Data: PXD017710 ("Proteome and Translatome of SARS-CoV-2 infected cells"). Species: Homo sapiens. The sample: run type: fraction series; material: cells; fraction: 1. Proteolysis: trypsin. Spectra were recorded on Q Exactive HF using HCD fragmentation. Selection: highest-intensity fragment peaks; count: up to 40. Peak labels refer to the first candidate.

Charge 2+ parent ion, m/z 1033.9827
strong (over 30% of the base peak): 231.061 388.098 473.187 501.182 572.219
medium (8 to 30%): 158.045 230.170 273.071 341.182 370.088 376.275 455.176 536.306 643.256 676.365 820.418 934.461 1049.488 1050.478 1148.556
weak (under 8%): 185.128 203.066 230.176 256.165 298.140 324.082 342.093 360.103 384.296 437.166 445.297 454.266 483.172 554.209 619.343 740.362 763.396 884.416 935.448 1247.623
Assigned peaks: 376.275 y1 +K[TMT6plex]; 536.306 y2 +C[Carbamidomethyl]; 740.362 y4 +GM[Oxidation]; 884.416 y6 +GS; 158.045 b1 +[Acetyl]-D; 273.071 b2 +D; 388.098 b3 +D; 501.182 b4 +I; 572.219 b5 +A; 643.256 b6 +A; 619.343 y3-CH4SO; 676.365 y4-CH4SO; 763.396 y5-CH4SO; 820.418 y6-CH4SO; 934.461 y7-CH4SO; 1049.488 y8-CH4SO; 1148.556 y9-CH4SO; 1247.623 y10-CH4SO; 370.088 b3-H2O; 483.172 b4-H2O; 554.209 b5-H2O; 360.103 a3; 473.187 a4; 185.128 int(IA); 203.066 int(DD-CO); 231.061 int(DD); 256.165 int(IAA); 230.170 tag ion
ID: [Acetyl]-DDDIAALVVDNGSGM[Oxidation]C[Carbamidomethyl]K[TMT6plex]
Reliability: secure
Modifications: acetylation on the N-terminus, oxidation on M15, carbamidomethylation on C16 and a TMT 6/10/11-plex tag on K17
Molecular formula: C81[13C]4H140N21[15N]O33S2
Calculated monoisotopic mass: 2065.9499 Da
Source protein: Actin, cytoplasmic 1 (ACTB, P60709)